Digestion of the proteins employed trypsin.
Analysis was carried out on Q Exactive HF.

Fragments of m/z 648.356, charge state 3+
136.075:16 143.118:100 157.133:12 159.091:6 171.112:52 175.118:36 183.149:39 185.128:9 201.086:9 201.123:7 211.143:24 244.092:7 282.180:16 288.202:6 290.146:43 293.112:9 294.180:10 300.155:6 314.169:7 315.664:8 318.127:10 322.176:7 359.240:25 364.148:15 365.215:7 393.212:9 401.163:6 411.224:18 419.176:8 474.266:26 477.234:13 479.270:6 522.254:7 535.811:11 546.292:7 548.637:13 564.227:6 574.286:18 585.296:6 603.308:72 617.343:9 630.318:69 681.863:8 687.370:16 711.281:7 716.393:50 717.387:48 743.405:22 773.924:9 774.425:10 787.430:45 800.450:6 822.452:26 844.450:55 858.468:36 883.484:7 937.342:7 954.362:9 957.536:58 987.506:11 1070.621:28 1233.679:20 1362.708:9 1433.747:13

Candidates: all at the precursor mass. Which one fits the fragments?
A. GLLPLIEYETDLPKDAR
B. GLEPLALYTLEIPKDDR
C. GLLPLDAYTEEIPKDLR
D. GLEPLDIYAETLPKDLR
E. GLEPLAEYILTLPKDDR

Answer: E
Matched ions (b and y): 2 for A, 13 for B, 3 for C, 8 for D and 20 for E.

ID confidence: confident, 99%
Marked peaks:
* 175.118 = y1
* 290.146 = y2
* 630.318 = y5
* 315.664 = y5 2+
* 743.405 = y6
* 844.450 = y7
* 957.536 = y8
* 479.270 = y8 2+
* 1070.621 = y9
* 535.811 = y9 2+
* 1233.679 = y10
* 617.343 = y10 2+
* 1362.708 = y11
* 681.863 = y11 2+
* 1433.747 = y12
* 717.387 = y12 2+
* 773.924 = y13 2+
* 822.452 = y14 2+
* 548.637 = y14 3+
* 171.112 = b2
* 300.155 = b3
* 143.118 = a2
* 157.133 = int. LA-CO
* 183.149 = int. PL-CO
* 185.128 = int. LA
* 201.086 = int. AE
* 211.143 = int. PL
* 282.180 = int. PLA
* 293.112 = int. EY
* 314.169 = int. LAE
* 364.148 = int. AEY
* 411.224 = int. EPLA
* 477.234 = int. LAEY
* 574.286 = int. PLAEY
* 687.370 = int. PLAEYI
* 136.075 = Y immonium
* 774.425 = y13 2+ isotope